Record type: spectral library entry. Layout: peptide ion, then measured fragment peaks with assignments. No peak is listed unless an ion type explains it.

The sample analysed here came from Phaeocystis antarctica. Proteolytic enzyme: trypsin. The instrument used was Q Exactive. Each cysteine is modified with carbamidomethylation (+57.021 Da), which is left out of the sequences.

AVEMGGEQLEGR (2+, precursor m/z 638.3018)
102.06   16 immonium E
104.05   100 immonium M
143.12   69 a2
171.11   67 b2
175.12   17 y1
232.14   21 y2
300.15   17 b3
361.18   9 y3
602.32   13 y5
788.39   18 y7
845.41   46 y8
976.45   27 y9
1105.49   19 y10
Estimated confidence: near certain